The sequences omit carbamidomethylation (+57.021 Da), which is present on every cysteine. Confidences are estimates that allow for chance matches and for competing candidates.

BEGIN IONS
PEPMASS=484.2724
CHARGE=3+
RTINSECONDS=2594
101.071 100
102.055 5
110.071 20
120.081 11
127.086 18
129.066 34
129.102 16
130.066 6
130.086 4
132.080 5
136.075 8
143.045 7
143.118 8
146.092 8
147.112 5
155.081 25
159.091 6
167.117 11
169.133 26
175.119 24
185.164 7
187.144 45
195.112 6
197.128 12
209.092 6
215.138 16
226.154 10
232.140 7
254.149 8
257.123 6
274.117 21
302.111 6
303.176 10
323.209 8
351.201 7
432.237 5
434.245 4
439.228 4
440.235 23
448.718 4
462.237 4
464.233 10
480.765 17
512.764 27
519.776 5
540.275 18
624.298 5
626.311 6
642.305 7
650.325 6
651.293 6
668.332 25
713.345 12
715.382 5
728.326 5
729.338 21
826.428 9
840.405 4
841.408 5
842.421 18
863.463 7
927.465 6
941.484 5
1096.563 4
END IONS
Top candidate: TLIVPPDAPM[Oxidation]RPK
Confidence in the match: 90%
PTMs: oxidation on M10
Molecular formula: C65H111N17O18S
Precursor mass error: -4.1 ppm
Share of listed intensity explained: 23%
Backbone bonds with an ion: 5 of 12
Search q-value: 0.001
Observed mass: 1449.795 Da
Order taken from the database: T1-L2, I3-V4, P6-D7, A8-P12
Fragment assignments:
  129.102 y1-H2O
  130.086 y1-NH3
  147.112 y1
  187.144 a2
  197.128 b2-H2O
  215.138 b2
  226.154 y2-H2O
  432.237 y8-CH4SO++
  464.233 y8++
  480.765 y9-CH4SO++
  512.764 y9++
  715.382 y6
  863.463 y8-CH4SO
  927.465 y8

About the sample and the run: Digestion: trypsin. Fragmentation by HCD; spectra measured on Q Exactive HF.